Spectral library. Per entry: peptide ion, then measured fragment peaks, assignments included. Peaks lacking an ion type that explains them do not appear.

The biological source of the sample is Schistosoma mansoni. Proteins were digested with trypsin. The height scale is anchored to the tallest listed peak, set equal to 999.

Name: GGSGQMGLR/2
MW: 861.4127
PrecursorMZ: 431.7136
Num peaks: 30
60.044 240 imm S
84.045 100 imm Q-NH3
86.097 418 imm L/I
87.056 123 a2+
101.071 128 imm Q
112.087 21 imm R-NH3
115.050 146 b2+
127.050 18 int GS-H2O
145.061 130 int GS
158.092 53 y1-NH3+
174.087 42 a3+
175.119 355 y1+
184.072 82 b3-H2O+
186.088 52 int GQ
202.082 74 b3+
241.094 55 b4-H2O+
255.109 75 int SGQ-H2O
271.176 22 y2-NH3+
273.119 74 int SGQ
288.203 61 y2+
328.199 28 y3-NH3+
345.224 678 y3+
369.152 24 b5-H2O+
459.238 66 y4-NH3+
476.265 999 y4+
587.296 157 y5-NH3+
604.324 255 y5+
644.320 143 y6-NH3+
661.345 514 y6+
748.375 117 y7+
Posterior probability: 99%

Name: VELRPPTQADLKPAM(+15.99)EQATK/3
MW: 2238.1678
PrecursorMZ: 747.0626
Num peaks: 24
201.123 101 a2+
229.117 82 b2+
248.159 47 y2+
319.198 23 y3+
445.172 29 int PAM(+15.99)E
447.259 36 y4+
498.303 146 b4+
610.283 113 int PPTQAD
659.336 64 y6-CH4SO+
730.373 66 y7-CH4SO+
793.458 40 b7+
794.368 25 y7+
827.425 565 y8-CH4SO+
873.406 38 y8-H2O+
891.422 401 y8+
921.516 70 b8+
964.556 35 a9+
992.555 76 b9+
1019.505 45 y9+
1090.550 30 b10-NH3+
1107.579 999 b10+
1220.664 192 b11+
1348.755 57 b12+
1349.767 72 b12+ M+1
Posterior probability: 99%

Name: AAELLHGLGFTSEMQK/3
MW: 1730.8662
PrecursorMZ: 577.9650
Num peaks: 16
120.079 999 imm F
129.102 577 y1-H2O+
143.082 424 b2+
147.113 294 y1+
257.161 125 y2-H2O+
258.145 165 y2-NH3+
272.125 77 b3+
406.213 167 y3+
535.256 126 y4+
617.798 66 y11++
622.288 228 y5+
723.334 291 y6+
862.479 78 b9+
927.420 256 y8+
1097.529 368 y10+
1234.577 64 y11+
Posterior probability: 99%

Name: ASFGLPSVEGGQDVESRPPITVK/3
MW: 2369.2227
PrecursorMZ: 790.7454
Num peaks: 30
266.149 179 int PSV-H2O
274.120 100 int SFG-H2O
278.152 78 a3+
280.165 127 int LPS-H2O
284.160 112 int PSV
288.133 82 b3-H2O+
292.129 209 int SFG
298.176 153 int LPS
318.182 75 int FGL
345.154 76 b4-H2O+
347.228 89 y3+
363.165 211 b4+
397.243 67 int LPSV
413.202 153 int PSVE
654.420 286 y6+
897.555 238 y8+
899.476 93 y17++
1004.534 195 y19++
1026.605 227 y9+
1125.669 289 y10+
1240.696 151 y11+
1241.688 157 y11+ M+1
1425.780 105 y13+
1465.749 54 y14-NH3+
1482.798 434 y14+
1593.821 70 y15-H2O+
1594.817 109 y15-NH3+
1611.825 471 y15+
1876.964 112 y18-H2O+
1894.991 999 y18+
Posterior probability: 99%

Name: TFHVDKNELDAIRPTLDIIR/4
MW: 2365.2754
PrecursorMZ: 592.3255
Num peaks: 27
175.119 429 y1+
221.128 486 a2+
249.122 100 b2+
271.175 79 y2-NH3+
288.202 78 y2+
342.203 109 int LDI
352.161 50 int HVD
368.170 74 b3-H2O+
386.181 191 b3+
401.287 360 y3+
516.312 52 y4+
600.283 51 b5+
629.400 60 y5+
692.340 72 b12++
754.436 61 y13-NH3++
770.395 80 b13++
827.499 366 y7+
941.526 125 y16++
966.582 65 y8-NH3+
1096.683 85 y9+
1167.717 848 y10+
1282.746 999 y11+
1395.833 535 y12+
1524.878 410 y13+
1638.923 445 y14+
1767.007 145 y15+
2118.164 103 y18+
Posterior probability: 99%

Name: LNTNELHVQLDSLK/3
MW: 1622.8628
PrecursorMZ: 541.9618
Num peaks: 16
129.102 864 y1-H2O+
130.086 598 y1-NH3+
147.113 690 y1+
200.140 100 a2+
211.108 251 b2-NH3+
228.135 240 b2+
260.198 89 y2+
345.141 118 int TNE
347.229 333 y3+
462.258 104 y4+
572.269 62 b5+
575.338 126 y5+
703.397 328 y6+
802.466 497 y7+
939.525 999 y8+
1052.609 102 y9+
Posterior probability: 99%